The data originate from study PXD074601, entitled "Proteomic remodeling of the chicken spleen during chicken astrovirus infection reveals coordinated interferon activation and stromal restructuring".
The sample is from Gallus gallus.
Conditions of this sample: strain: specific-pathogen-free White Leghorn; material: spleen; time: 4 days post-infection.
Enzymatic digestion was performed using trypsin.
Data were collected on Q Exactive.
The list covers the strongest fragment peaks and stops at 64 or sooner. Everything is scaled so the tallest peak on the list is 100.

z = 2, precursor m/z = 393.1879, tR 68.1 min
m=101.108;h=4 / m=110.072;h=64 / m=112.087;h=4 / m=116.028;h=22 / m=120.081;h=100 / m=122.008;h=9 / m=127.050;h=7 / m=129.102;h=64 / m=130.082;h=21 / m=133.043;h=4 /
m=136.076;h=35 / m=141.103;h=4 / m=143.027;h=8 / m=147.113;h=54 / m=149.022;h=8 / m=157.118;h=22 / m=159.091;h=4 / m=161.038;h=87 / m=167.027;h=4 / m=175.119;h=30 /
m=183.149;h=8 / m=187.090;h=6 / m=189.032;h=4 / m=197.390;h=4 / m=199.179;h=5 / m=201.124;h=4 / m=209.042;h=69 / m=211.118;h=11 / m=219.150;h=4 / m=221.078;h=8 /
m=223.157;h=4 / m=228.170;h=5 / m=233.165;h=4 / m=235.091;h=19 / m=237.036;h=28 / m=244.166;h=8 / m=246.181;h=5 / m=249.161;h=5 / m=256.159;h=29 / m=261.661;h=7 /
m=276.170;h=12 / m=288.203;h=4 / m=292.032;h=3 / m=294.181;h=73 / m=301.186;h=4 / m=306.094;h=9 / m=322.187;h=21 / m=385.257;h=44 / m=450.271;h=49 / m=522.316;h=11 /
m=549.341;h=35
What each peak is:
  147.113 y1
  294.181 y2
  450.271 y4
  549.341 y5
  237.036 b2
  129.102 y1-H2O
  276.170 y2-H2O
  209.042 a2
  306.094 int(C(mmts)VG)
  101.108 immonium K
  120.081 immonium F
Peptide: SC(mmts)VGVFK 0.90
Mods: methylthio (MMTS) blocking on C2 | Molecular formula: C34H56N8O9S2 | Monoisotopic mass: 784.3612 Da | Matched intensity: 47% | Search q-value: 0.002 | Peptide ends: one end was not made by the enzyme | Order not fixed by the main ion series: S1-C2, G4-V5